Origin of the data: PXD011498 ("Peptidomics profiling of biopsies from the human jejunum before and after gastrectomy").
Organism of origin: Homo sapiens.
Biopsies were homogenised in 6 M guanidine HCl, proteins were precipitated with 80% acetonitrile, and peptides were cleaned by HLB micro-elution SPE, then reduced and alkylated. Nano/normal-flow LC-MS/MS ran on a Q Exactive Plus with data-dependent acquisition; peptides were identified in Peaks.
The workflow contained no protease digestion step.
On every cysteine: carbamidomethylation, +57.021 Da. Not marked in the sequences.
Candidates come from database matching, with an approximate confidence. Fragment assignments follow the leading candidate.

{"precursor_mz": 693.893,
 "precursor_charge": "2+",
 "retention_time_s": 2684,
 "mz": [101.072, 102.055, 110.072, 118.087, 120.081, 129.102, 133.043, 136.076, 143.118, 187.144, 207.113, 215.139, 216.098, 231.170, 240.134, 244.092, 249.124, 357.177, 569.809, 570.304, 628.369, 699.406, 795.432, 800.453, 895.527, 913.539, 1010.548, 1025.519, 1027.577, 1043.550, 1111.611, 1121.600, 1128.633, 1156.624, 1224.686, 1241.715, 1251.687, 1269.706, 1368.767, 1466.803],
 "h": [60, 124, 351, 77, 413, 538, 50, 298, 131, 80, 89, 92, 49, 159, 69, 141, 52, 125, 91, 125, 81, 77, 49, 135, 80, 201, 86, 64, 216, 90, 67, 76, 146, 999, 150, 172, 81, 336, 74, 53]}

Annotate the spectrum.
{"118.087": "y1+", "231.170": "y2+", "628.369": "b5+", "699.406": "b6+", "800.453": "b7+", "913.539": "b8+", "1027.577": "b9+", "1156.624": "b10+", "1269.706": "b11+", "240.134": "b2-H2O+", "895.527": "b8-H2O+", "1010.548": "b9-NH3+", "569.809": "b10-H2O++", "1251.687": "b11-H2O+", "1128.633": "a10+", "1241.715": "a11+", "187.144": "int TI-CO", "215.139": "int TI", "216.098": "int NE-CO", "244.092": "int NE", "357.177": "int INE", "102.055": "immonium E"}

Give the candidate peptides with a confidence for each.
KEKLEATINELV, probability 0.99

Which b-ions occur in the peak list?
b5, b6, b7, b8, b9, b10 and b11.

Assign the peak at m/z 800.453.
Peak m/z 800.453 -> b7+: the first 7 residues (KEKLEAT), charge 1+.